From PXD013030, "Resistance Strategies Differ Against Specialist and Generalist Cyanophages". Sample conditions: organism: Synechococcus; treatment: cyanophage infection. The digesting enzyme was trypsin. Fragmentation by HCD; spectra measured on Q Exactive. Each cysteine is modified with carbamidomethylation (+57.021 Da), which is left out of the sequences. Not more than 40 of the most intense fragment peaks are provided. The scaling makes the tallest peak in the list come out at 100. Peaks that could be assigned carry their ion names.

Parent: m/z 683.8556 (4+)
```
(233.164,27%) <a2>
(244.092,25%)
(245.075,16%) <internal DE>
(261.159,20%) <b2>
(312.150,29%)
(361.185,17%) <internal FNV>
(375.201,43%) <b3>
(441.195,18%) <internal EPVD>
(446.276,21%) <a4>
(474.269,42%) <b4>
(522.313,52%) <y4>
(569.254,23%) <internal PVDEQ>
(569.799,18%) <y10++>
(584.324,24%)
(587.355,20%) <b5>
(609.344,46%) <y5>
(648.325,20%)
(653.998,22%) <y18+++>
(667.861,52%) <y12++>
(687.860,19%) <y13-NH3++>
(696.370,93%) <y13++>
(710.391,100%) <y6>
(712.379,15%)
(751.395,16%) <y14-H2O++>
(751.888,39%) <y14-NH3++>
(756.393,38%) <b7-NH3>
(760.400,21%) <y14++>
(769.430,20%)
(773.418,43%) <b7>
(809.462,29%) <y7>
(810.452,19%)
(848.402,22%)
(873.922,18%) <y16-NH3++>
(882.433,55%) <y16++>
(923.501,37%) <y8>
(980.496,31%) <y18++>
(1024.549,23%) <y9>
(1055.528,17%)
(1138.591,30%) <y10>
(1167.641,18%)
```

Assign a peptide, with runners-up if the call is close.
IFNVLGEPVDEQGPVNTNVTSPIHR 99%